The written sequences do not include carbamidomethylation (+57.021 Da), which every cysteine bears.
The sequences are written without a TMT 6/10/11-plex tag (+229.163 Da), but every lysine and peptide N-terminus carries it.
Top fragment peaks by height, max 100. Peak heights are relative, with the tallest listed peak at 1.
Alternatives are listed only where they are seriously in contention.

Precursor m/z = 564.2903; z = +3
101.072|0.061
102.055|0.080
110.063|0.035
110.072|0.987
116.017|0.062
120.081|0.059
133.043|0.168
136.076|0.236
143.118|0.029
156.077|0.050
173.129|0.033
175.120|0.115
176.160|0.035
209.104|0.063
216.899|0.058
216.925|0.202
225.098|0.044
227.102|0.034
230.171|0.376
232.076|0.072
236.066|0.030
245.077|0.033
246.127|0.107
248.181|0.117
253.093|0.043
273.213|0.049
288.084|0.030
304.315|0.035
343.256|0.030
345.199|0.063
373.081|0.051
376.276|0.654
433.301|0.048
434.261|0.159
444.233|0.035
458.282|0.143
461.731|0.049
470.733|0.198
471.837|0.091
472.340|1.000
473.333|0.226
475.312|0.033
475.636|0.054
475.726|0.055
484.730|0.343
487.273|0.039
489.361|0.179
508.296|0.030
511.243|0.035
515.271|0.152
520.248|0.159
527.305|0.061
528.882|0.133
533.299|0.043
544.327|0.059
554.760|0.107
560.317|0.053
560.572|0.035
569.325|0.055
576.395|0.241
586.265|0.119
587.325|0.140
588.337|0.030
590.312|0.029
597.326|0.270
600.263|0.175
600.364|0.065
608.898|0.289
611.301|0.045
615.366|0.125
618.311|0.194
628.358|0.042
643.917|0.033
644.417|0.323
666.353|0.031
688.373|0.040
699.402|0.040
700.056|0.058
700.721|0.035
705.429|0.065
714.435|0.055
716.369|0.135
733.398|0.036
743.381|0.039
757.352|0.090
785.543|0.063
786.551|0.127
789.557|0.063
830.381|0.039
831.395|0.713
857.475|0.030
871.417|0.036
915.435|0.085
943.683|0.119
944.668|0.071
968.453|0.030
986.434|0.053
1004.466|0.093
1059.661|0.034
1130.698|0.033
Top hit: GFYCNDESIK
Reliability: 0.99
Modified residues: only the fixed ones
Monoisotopic mass: 1689.8438 Da
Error: +3.1 ppm
Residues whose order the peaks leave open: G1-F2, N5-D6
Assigned peaks:
102.055: imm(E)
120.081: imm(F)
133.043: imm(C(cam))
136.076: imm(Y)
230.171: tag ion
376.276: y1+
434.261: b2+
472.340: y2-NH3+
489.361: y2+
569.325: a3+
576.395: y3+
597.326: b3+
705.429: y4+
757.352: b4+
986.434: b6+
Further peaks fit a co-eluting peptide: DLEEDHACIPIKK, charge 4, m/z 564.57; its peaks: b2+ 458.282, b3+ 587.325, b4+ 716.369, b5+ 831.395, b6+ 968.453

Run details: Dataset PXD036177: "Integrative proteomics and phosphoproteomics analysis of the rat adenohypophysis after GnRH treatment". Source organism: Rattus norvegicus. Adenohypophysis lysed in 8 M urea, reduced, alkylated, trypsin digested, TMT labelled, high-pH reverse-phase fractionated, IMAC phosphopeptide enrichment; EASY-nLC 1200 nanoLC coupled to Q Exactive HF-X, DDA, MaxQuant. Proteins were proteolysed with trypsin. Note that fragmentation was by HCD.